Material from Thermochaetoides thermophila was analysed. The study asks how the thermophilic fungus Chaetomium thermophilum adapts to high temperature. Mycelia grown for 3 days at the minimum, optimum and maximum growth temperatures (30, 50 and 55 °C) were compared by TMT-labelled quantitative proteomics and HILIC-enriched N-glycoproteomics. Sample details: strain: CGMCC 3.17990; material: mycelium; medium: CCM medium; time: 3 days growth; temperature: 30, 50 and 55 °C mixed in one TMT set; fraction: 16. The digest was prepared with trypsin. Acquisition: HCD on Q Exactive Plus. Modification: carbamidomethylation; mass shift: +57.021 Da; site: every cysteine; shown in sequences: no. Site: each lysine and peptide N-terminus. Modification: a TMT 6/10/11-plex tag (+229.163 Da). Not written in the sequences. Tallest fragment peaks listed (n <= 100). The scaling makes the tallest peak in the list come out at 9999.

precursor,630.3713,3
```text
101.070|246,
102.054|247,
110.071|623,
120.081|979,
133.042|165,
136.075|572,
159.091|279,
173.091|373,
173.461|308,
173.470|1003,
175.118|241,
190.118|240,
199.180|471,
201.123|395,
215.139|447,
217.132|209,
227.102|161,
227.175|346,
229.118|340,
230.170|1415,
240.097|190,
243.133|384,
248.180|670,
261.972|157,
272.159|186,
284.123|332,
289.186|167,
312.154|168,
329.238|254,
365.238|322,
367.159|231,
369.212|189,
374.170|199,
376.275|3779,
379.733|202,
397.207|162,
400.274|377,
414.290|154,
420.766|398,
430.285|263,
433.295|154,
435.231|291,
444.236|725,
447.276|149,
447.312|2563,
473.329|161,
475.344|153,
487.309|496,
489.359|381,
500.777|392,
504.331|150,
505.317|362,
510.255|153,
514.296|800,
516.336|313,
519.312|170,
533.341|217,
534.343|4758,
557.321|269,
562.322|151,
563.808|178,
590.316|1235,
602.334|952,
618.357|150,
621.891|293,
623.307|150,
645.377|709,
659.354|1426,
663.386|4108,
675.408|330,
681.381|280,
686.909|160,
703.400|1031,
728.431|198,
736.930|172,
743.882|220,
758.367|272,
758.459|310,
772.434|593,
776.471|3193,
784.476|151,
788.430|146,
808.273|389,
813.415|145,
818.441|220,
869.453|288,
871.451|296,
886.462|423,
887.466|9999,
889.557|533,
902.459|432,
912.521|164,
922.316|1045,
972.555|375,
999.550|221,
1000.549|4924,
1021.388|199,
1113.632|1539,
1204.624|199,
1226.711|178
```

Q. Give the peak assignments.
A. 376.275 y1 | 447.312 y2 | 534.343 y3 | 663.386 y4 | 776.471 y5 | 889.557 y6 | 329.238 b1 | 400.274 b2 | 487.309 b3 | 602.334 b4 | 659.354 b5 | 772.434 b6 | 887.466 b7 | 1000.549 b8 | 1113.632 b9 | 1226.711 b10 | 430.285 y2-17 | 516.336 y3-18 | 645.377 y4-18 | 758.459 y5-18 | 379.733 y5-18^2 | 869.453 b7-18 | 972.555 a8 | 199.180 internal-II-28 | 201.123 internal-LD-28 | 215.139 internal-LE-28 | 227.175 internal-II | 229.118 internal-LD | 243.133 internal-LE | 102.054 imm. E | 230.170 cleaved tag

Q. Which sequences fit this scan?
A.
  VASN[+0.9840]GLDIILESAK (99%)

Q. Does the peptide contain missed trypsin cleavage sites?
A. No site was missed.

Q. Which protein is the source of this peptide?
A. 3-hydroxy-3-methylglutaryl coenzyme A reductase (CTHT_0055290, G0SBZ0, Chaetomium thermophilum), residues 534 to 547.

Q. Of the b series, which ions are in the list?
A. b1, b2, b3, b4, b5, b6, b7, b8, b9 and b10.